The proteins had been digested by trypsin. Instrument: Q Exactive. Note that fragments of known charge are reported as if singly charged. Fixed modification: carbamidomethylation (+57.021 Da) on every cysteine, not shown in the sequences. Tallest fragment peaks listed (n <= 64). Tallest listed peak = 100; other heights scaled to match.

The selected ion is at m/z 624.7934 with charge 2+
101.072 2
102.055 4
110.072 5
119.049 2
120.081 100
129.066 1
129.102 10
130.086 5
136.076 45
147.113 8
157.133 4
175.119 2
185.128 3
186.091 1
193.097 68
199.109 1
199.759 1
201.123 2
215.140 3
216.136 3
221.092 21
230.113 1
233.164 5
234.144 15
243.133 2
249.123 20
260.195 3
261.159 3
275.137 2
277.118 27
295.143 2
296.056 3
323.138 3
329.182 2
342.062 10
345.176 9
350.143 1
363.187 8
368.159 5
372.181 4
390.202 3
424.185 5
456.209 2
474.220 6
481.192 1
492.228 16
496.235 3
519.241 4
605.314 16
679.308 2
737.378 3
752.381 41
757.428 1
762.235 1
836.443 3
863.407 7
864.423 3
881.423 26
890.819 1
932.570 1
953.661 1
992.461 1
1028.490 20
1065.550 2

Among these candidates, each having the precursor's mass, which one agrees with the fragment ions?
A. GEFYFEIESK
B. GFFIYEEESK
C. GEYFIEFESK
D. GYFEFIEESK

Selected: D, GYFEFIEESK.

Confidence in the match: 99%
Fragment annotation: 147.11 y1, 234.14 y2, 363.19 y3, 492.23 y4, 605.31 y5, 752.38 y6, 881.42 y7, 1028.49 y8, 221.09 b2, 368.16 b3, 129.10 y1-H2O, 130.09 y1-NH3, 216.14 y2-H2O, 345.18 y3-H2O, 474.22 y4-H2O, 863.41 y7-H2O, 193.10 a2, 215.14 int(IE-CO), 233.16 int(FI-CO), 243.13 int(IE), 249.12 int(FE-CO), 261.16 int(FI), 277.12 int(FE), 390.20 int(EFI), 424.19 int(FEF), 519.24 int(EFIE), 102.06 imm. E, 120.08 imm. F, 136.08 imm. Y